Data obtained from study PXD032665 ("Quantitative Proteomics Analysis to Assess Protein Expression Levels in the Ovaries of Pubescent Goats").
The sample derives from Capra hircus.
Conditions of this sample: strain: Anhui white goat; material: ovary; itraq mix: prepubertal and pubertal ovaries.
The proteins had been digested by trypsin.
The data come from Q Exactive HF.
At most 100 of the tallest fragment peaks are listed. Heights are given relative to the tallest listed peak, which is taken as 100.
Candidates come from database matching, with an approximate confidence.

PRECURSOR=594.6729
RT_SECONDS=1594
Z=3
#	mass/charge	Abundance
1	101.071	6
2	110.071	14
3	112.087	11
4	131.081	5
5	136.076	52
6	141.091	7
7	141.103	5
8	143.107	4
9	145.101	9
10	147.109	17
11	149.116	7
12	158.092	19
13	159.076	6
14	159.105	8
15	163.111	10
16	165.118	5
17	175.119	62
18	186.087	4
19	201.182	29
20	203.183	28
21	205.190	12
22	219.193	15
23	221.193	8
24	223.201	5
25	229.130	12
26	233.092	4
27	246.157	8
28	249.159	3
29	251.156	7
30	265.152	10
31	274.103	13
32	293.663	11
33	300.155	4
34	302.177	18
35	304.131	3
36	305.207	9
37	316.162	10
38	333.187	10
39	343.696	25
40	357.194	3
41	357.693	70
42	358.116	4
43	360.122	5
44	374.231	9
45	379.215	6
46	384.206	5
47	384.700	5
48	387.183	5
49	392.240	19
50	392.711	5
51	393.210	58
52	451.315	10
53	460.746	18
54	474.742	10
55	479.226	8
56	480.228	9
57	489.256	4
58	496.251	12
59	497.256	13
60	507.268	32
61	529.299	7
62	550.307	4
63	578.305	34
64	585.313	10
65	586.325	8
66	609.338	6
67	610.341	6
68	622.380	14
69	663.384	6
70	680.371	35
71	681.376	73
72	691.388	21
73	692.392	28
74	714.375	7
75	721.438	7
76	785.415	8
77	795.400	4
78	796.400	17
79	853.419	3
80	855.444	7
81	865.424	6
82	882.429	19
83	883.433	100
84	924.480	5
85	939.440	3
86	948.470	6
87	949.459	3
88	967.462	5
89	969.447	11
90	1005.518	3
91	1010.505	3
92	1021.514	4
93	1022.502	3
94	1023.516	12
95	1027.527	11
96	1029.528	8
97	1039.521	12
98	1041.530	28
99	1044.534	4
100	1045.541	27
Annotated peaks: 451.315 is y1 +K[+304.2054], 622.380 is y3 +GN, 721.438 is y4 +V, 392.240 is b1 +[+304.2054]-S, 529.299 is b2 +H, 265.152 is b2^2+, 586.325 is b3 +G, 293.663 is b3^2+, 714.375 is b4 +Q, 357.693 is b4^2+, 785.415 is b5 +A, 393.210 is b5^2+, 948.470 is b6 +Y, 474.742 is b6^2+, 609.338 is b9^2+ +LVG, 384.206 is b5-18^2+, 384.700 is b5-17^2+, 1044.534 is b7-17, 101.071 is imm Q, 110.071 is imm H, 136.076 is imm Y
Likeliest peptide: [+304.2054]-SHGQAYLVGNK[+304.2054] (very high, 99%)
Mods: an iTRAQ 8-plex tag on the N-terminus and an iTRAQ 8-plex tag on K11
Formula: C65[13C]14H128N22[15N]2O22
Monoisotopic mass: 1781.0045 Da
Precursor mass error: -4.3 ppm
Intensity explained: 24%
Backbone bonds with an ion: 10 of 10
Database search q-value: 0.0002
Order not shown by the fragments: none
Likely co-fragmented peptide: [+304.2054]-SDAIYSAR/2 at m/z 593.82, with 175.119 is y1, 333.187 is y3, 507.268 is b2, 578.305 is b3, 680.371 is y6, 691.388 is b4